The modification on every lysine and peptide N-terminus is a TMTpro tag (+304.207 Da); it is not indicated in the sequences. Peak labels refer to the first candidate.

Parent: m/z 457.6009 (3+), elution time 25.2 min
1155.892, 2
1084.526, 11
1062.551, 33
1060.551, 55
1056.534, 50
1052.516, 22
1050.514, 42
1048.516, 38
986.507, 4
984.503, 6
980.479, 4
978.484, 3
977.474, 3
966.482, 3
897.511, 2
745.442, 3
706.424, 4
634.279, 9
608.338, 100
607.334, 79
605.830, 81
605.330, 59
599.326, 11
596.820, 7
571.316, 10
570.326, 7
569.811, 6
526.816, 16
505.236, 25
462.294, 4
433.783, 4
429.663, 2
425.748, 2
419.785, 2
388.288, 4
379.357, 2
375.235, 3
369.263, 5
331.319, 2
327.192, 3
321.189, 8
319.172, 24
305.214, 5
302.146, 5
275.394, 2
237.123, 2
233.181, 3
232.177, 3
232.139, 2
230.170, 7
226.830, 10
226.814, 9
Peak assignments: 232.139 y2; 302.146 y3-NH3; 305.214 intact tag; 319.172 y3; 369.263 b1 2+; 433.783 b2 2+; 462.294 b3 2+; 505.236 y5; 526.816 b4 2+; 570.326 b5 2+; 634.279 y6
Leading candidate: KEGESGR [highly likely]
Chemical formula: C45[13C]14H101N13[15N]4O19 | Precursor error: -0.1 ppm | Matched intensity: 13% | Stretches of unproven order: G6-R7

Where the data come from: Enzyme: trypsin. Note that the instrument was Orbitrap Fusion Lumos.